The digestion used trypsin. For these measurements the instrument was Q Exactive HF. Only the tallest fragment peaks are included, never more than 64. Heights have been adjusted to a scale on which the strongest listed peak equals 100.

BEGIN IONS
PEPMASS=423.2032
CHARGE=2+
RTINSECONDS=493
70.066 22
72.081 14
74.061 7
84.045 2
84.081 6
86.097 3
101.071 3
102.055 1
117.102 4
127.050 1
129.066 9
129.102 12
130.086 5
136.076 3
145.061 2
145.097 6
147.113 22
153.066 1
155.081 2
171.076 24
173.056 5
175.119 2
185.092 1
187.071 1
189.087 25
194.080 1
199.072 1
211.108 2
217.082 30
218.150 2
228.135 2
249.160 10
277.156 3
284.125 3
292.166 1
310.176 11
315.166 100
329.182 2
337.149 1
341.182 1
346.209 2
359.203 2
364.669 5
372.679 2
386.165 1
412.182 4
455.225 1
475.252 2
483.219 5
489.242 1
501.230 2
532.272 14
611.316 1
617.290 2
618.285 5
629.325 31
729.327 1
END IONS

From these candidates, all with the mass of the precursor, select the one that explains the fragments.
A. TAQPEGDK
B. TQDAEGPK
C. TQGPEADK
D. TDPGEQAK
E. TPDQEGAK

Choice D, TDPGEQAK. Matched b and y ion counts: 2 for A, 2 for B, 2 for C, 9 for D and 4 for E.

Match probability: 99%
Fragment matches: 147.113 (y(1)); 218.150 (y(2)); 346.209 (y(3)); 475.252 (y(4)); 532.272 (y(5)); 629.325 (y(6)); 315.166 (y(6)++); 372.679 (y(7)++); 217.082 (b(2)); 129.102 (y(1)-H2O); 130.086 (y(1)-NH3); 329.182 (y(3)-NH3); 611.316 (y(6)-H2O); 199.072 (b(2)-H2O); 74.061 (a(1)); 189.087 (a(2)); 155.081 (internal PG); 187.071 (internal GE); 284.125 (internal PGE); 386.165 (internal GEQA); 412.182 (internal PGEQ); 483.219 (internal PGEQA); 70.066 (imm P); 84.045 (imm E-H2O); 84.081 (imm K-NH3); 101.071 (imm Q); 102.055 (imm E)